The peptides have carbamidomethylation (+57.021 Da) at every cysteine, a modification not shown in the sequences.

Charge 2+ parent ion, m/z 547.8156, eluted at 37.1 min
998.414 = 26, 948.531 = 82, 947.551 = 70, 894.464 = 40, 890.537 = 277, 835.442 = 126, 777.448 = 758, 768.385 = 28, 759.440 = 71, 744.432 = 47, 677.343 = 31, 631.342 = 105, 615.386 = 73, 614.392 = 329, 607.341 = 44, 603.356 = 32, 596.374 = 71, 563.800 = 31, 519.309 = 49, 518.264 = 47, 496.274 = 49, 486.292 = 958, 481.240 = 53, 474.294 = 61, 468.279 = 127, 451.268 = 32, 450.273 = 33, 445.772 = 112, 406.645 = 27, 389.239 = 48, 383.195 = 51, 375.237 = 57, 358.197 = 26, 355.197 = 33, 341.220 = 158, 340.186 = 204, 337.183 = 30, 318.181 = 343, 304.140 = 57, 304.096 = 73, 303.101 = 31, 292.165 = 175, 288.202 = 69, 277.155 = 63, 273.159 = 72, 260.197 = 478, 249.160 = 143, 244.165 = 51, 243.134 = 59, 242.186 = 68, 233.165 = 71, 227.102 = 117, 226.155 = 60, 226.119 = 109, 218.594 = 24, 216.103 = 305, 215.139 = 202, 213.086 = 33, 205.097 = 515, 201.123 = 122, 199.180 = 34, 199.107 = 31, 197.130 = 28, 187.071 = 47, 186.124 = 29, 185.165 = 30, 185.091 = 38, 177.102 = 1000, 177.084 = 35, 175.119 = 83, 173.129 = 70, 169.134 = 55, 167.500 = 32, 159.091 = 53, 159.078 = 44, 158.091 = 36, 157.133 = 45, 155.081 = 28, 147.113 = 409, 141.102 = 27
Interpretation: GFIYKPELK [very strong]
Modified residues: none; Calculated monoisotopic mass: 1093.6172 Da; Error: -0.5 ppm; Matched intensity: 72%; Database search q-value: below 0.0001; Protein: Fibrillin-1 (FBN1, P98133); Residues: 795-803
Fragment ions: 147.113 is y1 | 260.197 is y2 | 389.239 is y3 | 486.292 is y4 | 614.392 is y5 | 777.448 is y6 | 890.537 is y7 | 445.772 is y7^2 | 519.309 is y8^2 | 205.097 is b2 | 318.181 is b3 | 481.240 is b4 | 835.442 is b7 | 948.531 is b8 | 242.186 is y2-H2O | 468.279 is y4-H2O | 596.374 is y5-H2O | 759.440 is y6-H2O | 177.102 is a2 | 199.107 is internal PE-CO | 215.139 is internal EL-CO | 226.155 is internal KP | 227.102 is internal PE | 243.134 is internal EL | 249.160 is internal IY-CO | 277.155 is internal IY | 292.165 is internal YK | 340.186 is internal PEL | 355.197 is internal KPE | 518.264 is internal YKPE

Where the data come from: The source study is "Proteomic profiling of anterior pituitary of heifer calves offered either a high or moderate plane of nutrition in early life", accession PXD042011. Derived from Bos taurus. Sample conditions: material: anterior pituitary; time: 21 weeks of age. The digesting enzyme was trypsin. Spectra were acquired by HCD fragmentation; the instrument was Q Exactive HF.